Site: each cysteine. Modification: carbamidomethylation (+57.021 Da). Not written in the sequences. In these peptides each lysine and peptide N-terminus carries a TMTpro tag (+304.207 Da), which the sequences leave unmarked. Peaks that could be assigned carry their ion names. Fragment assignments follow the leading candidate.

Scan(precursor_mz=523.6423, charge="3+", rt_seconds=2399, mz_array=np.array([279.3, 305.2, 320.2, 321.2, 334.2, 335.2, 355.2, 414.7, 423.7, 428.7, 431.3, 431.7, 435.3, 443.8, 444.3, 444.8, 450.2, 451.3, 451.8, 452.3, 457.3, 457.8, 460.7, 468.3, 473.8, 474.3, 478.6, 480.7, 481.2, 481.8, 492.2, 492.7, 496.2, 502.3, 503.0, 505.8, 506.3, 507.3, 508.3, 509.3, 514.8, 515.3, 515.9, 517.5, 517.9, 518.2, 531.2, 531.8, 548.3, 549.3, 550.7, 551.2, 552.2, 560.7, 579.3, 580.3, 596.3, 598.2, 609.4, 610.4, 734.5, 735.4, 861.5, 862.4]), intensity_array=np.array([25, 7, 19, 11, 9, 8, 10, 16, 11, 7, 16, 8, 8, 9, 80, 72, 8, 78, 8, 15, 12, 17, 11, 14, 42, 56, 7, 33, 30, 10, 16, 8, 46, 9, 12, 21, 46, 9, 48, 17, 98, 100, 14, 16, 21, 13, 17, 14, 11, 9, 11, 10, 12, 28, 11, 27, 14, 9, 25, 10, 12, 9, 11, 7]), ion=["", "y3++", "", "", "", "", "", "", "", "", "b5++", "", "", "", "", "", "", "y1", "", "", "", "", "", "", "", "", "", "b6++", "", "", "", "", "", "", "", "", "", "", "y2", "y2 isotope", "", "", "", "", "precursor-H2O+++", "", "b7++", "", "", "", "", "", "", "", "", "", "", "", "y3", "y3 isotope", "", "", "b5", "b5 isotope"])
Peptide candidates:
  QEDIAVTGK - probable, 95%
Mods: only the fixed ones
Molecular formula: C56[13C]14H119N13[15N]4O22
Theoretical neutral mass: 1567.9067 Da
Intensity explained: 21%
Cleavages seen: 4 of 8
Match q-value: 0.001
Measured neutral mass: 1567.905 Da

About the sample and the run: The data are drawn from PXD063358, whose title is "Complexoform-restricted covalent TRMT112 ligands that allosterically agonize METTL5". organism=Homo sapiens. Conditions of this sample: strain: Ramos; material: cells; extract: streptavidin enrichment of probe-labelled proteins (protein-directed ABPP); method: TMT multiplex, MS3, Orbitrap; multiplexed conditions: DMSO or competitors FWG-1A, FWG-1B, FWG-2A, FWG-2B (50 µM, 3 h) followed by alkyne probes FWG-3A, FWG-3B, FWG-4A, FWG-4B (10 µM, 1 h); fraction: 05. The protease used was trypsin. Peptides were fragmented with CID. Fragments were measured at unit resolution, so match them within 0.5 m/z.